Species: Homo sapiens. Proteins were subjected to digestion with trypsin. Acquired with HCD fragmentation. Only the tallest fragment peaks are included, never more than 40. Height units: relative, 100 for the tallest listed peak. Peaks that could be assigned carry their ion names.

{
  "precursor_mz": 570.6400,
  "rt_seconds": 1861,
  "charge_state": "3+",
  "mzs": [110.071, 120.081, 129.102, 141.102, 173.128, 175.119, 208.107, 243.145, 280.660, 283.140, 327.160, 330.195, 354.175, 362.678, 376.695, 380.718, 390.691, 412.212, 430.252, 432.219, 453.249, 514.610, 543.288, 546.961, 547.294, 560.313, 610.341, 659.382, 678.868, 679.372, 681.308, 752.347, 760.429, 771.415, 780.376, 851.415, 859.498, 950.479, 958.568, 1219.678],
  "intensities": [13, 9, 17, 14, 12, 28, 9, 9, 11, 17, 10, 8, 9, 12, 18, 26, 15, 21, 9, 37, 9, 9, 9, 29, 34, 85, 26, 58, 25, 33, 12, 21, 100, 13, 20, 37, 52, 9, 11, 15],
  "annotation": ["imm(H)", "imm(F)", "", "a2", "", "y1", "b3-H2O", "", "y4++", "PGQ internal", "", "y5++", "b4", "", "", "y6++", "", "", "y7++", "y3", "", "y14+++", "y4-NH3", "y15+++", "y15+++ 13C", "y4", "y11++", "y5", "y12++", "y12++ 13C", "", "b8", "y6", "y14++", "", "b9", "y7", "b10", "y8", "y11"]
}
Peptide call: APGQHGGFVVTVKQER
Estimated probability: 99%
Runners-up: none in contention
Formula: C75H120N24O22
Error: -1.6 ppm
Bond coverage: 11 of 15